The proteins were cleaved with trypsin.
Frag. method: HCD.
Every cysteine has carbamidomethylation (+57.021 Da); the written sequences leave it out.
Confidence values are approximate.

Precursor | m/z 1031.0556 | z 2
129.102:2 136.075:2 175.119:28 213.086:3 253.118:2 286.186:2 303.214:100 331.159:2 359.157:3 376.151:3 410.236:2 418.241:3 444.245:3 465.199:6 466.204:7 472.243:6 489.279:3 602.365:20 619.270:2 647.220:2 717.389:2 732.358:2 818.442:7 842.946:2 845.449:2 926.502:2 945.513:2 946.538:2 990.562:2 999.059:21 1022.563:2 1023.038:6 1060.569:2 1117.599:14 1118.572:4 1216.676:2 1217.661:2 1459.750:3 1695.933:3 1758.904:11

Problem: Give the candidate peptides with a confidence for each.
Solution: {"GSDVIIM(ox)LVGNKTDLADKR": "very high, 99%"}

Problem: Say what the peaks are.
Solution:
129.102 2 ?
136.075 2 ?
175.119 28 y1
213.086 3 ?
253.118 2 ?
286.186 2 y2-17
303.214 100 y2
331.159 2 ?
359.157 3 b4
376.151 3 ?
410.236 2 ?
418.241 3 y3
444.245 3 a5
465.199 6 ?
466.204 7 ?
472.243 6 b5
489.279 3 y4
602.365 20 y5
619.270 2 ?
647.220 2 ?
717.389 2 y6
732.358 2 b7
818.442 7 y7
842.946 2 ?
845.449 2 b8
926.502 2 b9-18
945.513 2 ?
946.538 2 y8
990.562 2 ?
999.059 21 precursor-64^2+
1022.563 2 ?
1023.038 6 ?
1060.569 2 y9
1117.599 14 y10
1118.572 4 ?
1216.676 2 y11
1217.661 2 ?
1459.750 3 b14
1695.933 3 ?
1758.904 11 b17

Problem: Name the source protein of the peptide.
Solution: Ras-related protein Rab-6A (RAB6A, P20340), residues 116 to 134; number of other genes with the same peptide: 1.

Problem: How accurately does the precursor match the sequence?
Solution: Calc. m/z 1031.0541, error +1.5 ppm.

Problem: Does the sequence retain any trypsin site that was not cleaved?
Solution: The sequence shows 2: after K12 and K18.

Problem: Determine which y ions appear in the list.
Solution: y1, y2, y3, y4, y5, y6, y7, y8, y9, y10 and y11.